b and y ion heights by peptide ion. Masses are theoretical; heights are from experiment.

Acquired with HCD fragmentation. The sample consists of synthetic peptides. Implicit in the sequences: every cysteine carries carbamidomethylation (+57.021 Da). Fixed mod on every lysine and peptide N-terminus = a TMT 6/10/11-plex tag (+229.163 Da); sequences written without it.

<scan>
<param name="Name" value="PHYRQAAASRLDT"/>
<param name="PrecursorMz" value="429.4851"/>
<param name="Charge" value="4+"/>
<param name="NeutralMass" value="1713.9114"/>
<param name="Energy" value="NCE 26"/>
<MZ>120.066 232.645 235.092 261.820 304.506 314.176 327.223 328.186 331.677 351.865 375.544 392.227 456.256 456.588 464.282 491.775 494.283 504.278 527.293 532.625 544.794 562.812 591.310 626.326 662.347 694.855 733.384</MZ>
<int>16 17 4 2 14 1 1 69 4 78 11 5 15 19 6 75 10 6 72 100 7 9 48 38 57 1 6</int>
<ann>"y1" "b2^2" "y2" "b4^3" "b5^3" "b3^2" "b1" "b6^3" "y6^2" "b7^3" "b8^3" "b4^2" "b5^2" "b10^3" "b2" "b6^2" "b11^3" "y4" "b7^2" "b12^3" "y10^2" "b8^2" "y5" "y11^2" "y6" "y12^2" "y7"</ann>
</scan>

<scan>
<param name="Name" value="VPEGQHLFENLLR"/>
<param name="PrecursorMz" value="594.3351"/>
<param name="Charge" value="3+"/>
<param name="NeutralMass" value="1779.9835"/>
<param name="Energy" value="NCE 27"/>
<MZ>175.119 288.203 329.239 401.287 439.240 452.766 495.782 515.330 521.296 555.334 569.316 612.355 613.836 633.838 644.373 690.859 726.883 740.414 747.401 791.441 803.943 877.473 904.525 1041.584</MZ>
<int>11 2 11 1 100 1 60 9 32 21 14 6 25 10 19 9 15 50 13 81 6 5 42 7</int>
<ann>"y1" "y2" "b1" "y3" "b6^2" "y7^2" "b7^2" "y4" "y8^2" "b3" "b8^2" "b4" "y10^2" "b9^2" "y5" "b10^2" "y12^2" "b5" "b11^2" "y6" "b12^2" "b6" "y7" "y8"</ann>
</scan>

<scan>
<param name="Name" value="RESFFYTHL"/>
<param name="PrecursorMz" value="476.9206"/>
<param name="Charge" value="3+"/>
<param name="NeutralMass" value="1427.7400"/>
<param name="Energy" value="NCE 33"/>
<MZ>132.102 193.639 258.161 269.161 301.677 370.208 375.211 448.745 530.277 533.272 580.801 649.330 680.340 749.414 896.483 1059.546 1160.594</MZ>
<int>6 2 2 22 3 4 4 34 61 4 100 7 3 2 8 5 3</int>
<ann>"y1" "b1^2" "b2^2" "y2" "b3^2" "y3" "b4^2" "b5^2" "b6^2" "y4" "b7^2" "b8^2" "y5" "b4" "b5" "b6" "b7"</ann>
</scan>

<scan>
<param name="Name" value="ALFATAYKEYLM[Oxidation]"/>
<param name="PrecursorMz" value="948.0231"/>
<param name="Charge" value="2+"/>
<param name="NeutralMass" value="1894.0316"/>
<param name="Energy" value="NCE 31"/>
<MZ>166.053 279.137 301.207 414.291 442.201 561.360 632.397 662.905 727.426 733.445 804.482 808.958 865.500 928.501 967.545 1091.564 1162.602 1263.649 1334.686 1481.755 1594.839</MZ>
<int>5 5 47 52 2 37 30 25 59 17 16 90 100 6 9 5 4 5 5 3 2</int>
<ann>"y1" "y2" "b1" "b2" "y3" "b3" "b4" "b8^2" "b9^2" "b5" "b6" "b10^2" "b11^2" "y5" "b7" "y6" "y7" "y8" "y9" "y10" "y11"</ann>
</scan>

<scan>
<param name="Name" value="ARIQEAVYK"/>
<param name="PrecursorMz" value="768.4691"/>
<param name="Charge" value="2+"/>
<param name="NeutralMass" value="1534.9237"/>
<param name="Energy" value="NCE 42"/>
<MZ>301.207 376.276 457.308 539.339 618.369 638.407 709.445 827.494 838.487 898.531 966.546 997.599 1160.662</MZ>
<int>29 100 40 61 10 22 31 57 20 17 14 21 12</int>
<ann>"b1" "y1" "b2" "y2" "y8^2" "y3" "y4" "b5" "y5" "b6" "y6" "b7" "b8"</ann>
</scan>

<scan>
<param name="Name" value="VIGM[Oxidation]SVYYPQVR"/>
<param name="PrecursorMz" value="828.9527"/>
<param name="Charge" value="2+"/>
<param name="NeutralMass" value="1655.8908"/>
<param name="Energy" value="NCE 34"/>
<MZ>175.119 274.187 329.239 442.323 499.299 662.362 733.412 825.425 832.480 924.494 995.543 1011.526 1158.607 1215.583 1328.667</MZ>
<int>31 4 100 44 21 10 5 14 7 14 9 15 6 5 6</int>
<ann>"y1" "y2" "b1" "b2" "y4" "y5" "b5" "y6" "b6" "y7" "b7" "y8" "b8" "y10" "y11"</ann>
</scan>

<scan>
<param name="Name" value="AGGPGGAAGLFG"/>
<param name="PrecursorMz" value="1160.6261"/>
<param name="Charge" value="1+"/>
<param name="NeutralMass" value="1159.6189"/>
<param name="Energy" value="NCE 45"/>
<MZ>223.108 301.207 358.229 415.250 512.303 569.324 626.346 697.383 768.420 825.442</MZ>
<int>8 96 98 100 10 52 67 27 10 5</int>
<ann>"y2" "b1" "b2" "b3" "b4" "b5" "b6" "b7" "b8" "b9"</ann>
</scan>